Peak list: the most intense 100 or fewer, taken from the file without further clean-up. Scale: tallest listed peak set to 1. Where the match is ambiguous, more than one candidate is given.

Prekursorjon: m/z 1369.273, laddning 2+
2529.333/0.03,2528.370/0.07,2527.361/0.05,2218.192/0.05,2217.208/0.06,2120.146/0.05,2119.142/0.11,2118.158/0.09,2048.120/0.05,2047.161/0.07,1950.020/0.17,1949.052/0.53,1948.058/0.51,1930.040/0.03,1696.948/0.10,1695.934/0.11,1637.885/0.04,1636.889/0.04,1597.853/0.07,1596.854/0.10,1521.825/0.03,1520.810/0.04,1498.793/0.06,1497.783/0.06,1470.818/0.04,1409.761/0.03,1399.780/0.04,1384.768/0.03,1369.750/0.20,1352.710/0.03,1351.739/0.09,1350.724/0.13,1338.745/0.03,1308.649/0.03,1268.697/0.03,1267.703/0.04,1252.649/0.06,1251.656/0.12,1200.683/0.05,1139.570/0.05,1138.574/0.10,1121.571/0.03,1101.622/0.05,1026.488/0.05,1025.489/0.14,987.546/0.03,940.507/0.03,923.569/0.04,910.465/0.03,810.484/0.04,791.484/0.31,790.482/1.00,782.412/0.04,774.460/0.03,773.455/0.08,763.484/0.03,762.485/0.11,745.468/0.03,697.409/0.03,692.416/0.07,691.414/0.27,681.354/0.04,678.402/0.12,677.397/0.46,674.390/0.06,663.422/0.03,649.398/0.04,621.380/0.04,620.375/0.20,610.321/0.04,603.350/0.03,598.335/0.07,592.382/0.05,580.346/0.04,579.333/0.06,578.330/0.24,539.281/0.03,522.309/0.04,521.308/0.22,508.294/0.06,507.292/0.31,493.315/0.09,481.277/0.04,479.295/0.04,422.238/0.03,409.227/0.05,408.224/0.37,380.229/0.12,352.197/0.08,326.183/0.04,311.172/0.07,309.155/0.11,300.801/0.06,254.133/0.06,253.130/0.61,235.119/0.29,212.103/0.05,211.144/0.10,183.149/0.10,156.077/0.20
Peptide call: LPPNVVAVPDVVQAATGADILVFVVPH [99%]
Mods: none; Formula: C128H205N31O35; Intensity explained: 71%; Bonds covered: 18 of 26; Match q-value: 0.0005; Protein match: Glycerol-3-phosphate dehydrogenase [NAD(+)], cytoplasmic (Gpd1, O35077); Protein's organism: Rattus norvegicus; Measured neutral mass: 2736.531 Da; Specificity: one end was not made by the enzyme; Order taken from the database: L1-P2, P3-N4, P9-V11, T16-D19, F23-V24
Annotated peaks: y1 156.077 | y2 253.130 | y3 352.197 | y5 598.335 | y6 697.409 | y7 810.484 | y8 923.569 | y12 1267.703 | y13 1338.745 | y14 1409.761 | y16 1636.889 | y19 1948.058 | y21 2118.158 | y22 2217.208 | y25 2527.361 | b2 211.144 | b4 422.238 | b5 521.308 | b6 620.375 | b7 691.414 | b8 790.482 | b11 1101.622 | b12 1200.683 | b14 1399.780 | b15 1470.818 | y2-H2O 235.119 | y15-NH3 1520.810 | y19-H2O 1930.040 | b6-NH3 603.350 | b7-NH3 674.390 | b8-NH3 773.455 | a2 183.149 | a5 493.315 | a6 592.382 | a7 663.422 | a8 762.485 | int PN 212.103 | int PPN 309.155 | int PNV 311.172 | int PPNV 408.224 | int PNVVA 481.277 | int PPNVV 507.292 | int PDVVQ 539.281 | int PPNVVA 578.330 | int PNVVAV 580.346 | int PDVVQA 610.321 | y2 M+1 254.133 | int PPNV M+1 409.227 | int PPNVV M+1 508.294 | b5 M+1 522.309 | int PPNVVA M+1 579.333 | b6 M+1 621.380 | b7 M+1 692.416 | a8 M+1 763.484 | b8-NH3 M+1 774.460 | b8 M+1 791.484 | y12 M+1 1268.697 | y15-NH3 M+1 1521.825 | y16 M+1 1637.885 | y19 M+1 1949.052 | y22 M+1 2218.192 | y25 M+1 2528.370

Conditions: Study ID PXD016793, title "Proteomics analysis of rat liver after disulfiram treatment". The sample was prepared from Rattus norvegicus. Sample conditions: strain: Sprague-Dawley; material: liver; treatment: disulfiram; dose: 100 mg/kg body weight; medium: standard diet; time: 12 weeks. Digestion was done with trypsin. Spectra were acquired by HCD fragmentation; the instrument was Q Exactive.